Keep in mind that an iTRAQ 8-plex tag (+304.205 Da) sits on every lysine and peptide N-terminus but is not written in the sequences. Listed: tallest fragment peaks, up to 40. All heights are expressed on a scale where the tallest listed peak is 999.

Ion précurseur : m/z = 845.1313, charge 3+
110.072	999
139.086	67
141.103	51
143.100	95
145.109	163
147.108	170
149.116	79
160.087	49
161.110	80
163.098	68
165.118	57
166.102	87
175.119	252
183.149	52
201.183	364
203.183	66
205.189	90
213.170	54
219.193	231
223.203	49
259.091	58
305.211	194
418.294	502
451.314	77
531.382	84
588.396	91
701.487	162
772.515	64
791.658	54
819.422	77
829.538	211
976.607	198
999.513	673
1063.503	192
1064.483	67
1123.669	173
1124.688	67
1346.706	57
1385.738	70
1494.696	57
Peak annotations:
110.07  imm. H
175.12  y1
305.21  tag ion
418.29  b1
531.38  b2
588.40  b3
701.49  b4
772.52  b5
819.42  y7
829.54  b6
976.61  b7
1063.50  y9
1123.67  b8
1346.71  y12-CH4SO
Candidate: LLGLAGFFPLHPM(ox)TLTEAER
Certainty: 0.99
Alternatives: none
PTMs: oxidation on M13
Elemental formula: C110[13C]7H185N28[15N]O31S
Cleavages seen: 11 of 19
Organism: Acanthochromis polyacanthus
Precursor neutral mass: 2532.372 Da

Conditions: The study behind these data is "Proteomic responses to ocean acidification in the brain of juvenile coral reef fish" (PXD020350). The biological source of the sample is Acanthochromis polyacanthus. Sample conditions: material: whole brain; time: juvenile, 5 weeks old; extract: protein, tryptic peptides, SCX fractionated; mixed channels: control and elevated CO2 (short-term, long-term, inter-generational) for sensitive and tolerant parental phenotypes. The sample was digested using trypsin. Acquisition instrument: Q Exactive HF.